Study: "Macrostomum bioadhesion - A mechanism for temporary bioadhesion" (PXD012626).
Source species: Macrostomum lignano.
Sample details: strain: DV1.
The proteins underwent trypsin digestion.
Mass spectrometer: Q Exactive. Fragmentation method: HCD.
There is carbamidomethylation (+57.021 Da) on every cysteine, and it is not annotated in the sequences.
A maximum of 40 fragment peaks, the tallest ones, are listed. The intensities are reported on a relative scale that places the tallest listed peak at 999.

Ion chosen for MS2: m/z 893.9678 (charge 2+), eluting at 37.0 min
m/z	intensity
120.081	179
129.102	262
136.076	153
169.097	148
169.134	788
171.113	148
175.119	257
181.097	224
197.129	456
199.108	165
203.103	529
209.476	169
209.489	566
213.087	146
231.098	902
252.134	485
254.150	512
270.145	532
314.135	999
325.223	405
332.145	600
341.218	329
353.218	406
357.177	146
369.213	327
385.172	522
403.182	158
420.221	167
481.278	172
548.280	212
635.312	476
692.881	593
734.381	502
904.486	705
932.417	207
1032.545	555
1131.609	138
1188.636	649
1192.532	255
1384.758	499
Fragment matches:
- 169.097: AP internal
- 169.134: PV-28 internal
- 171.113: GI internal
- 175.119: y1
- 197.129: PV internal
- 203.103: a2
- 213.087: b2-18
- 231.098: b2
- 252.134: TAP-18 internal
- 254.150: PVG internal
- 270.145: TAP internal
- 314.135: b3-18
- 332.145: b3
- 353.218: PVGV internal
- 369.213: TAPV internal
- 385.172: b4-18
- 403.182: b4
- 420.221: y4
- 481.278: PVGVQ internal
- 548.280: y6
- 635.312: y7
- 692.881: y15^2
- 734.381: y8
- 904.486: y10
- 1032.545: y11
- 1131.609: y12
- 1188.636: y13
- 1384.758: y15
Interpretation: TETAPVGVQGIVSGATGSR, probability 99%
Modified residues: none
Elemental formula: C74H127N23O28
Intensity explained: 80%
Protein match: SH3_10 domain-containing protein (A0A1I8HNL6)
Neutral mass: 1785.921 Da
Order not shown by the fragments: T1-E2, P5-V6, G10-I11, G14-A15, T16-S18